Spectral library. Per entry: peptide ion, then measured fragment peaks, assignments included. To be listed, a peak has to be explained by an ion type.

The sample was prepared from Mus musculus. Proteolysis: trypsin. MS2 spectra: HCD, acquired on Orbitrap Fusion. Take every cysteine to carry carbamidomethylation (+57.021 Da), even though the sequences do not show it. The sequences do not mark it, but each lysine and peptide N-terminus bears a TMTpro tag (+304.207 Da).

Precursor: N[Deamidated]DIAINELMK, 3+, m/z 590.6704
102.055;6(immonium E) 216.098;5(internal NE-CO) 226.083;11(internal NE-H2O) 228.135;9(internal IN) 244.093;16(internal NE)
305.215;10(tag ion) 357.177;6(internal INE) 420.242;13(b1) 451.321;74(y1) 535.270;25(b2)
582.362;56(y2) 648.353;30(b3) 691.396;7(a4) 695.445;17(y3) 719.390;100(b4)
824.488;4(y4) 832.474;30(b5) 938.533;4(y5) 946.516;7(b6) 1075.557;11(b7)
Conf.: almost certain, 99%

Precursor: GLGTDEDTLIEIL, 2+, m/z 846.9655
102.055;17(immonium E) 245.187;18(y2) 305.215;9(tag ion) 362.237;9(b1) 475.321;26(b2)
532.341;14(b3) 633.391;44(b4) 748.419;83(b5) 877.462;29(b6) 992.488;55(b7)
1075.526;100(b8-H2O) 1093.536;76(b8) 1188.615;11(b9-H2O) 1189.611;16(b9-H2O isotope) 1206.616;33(b9)
Conf.: almost certain, 99%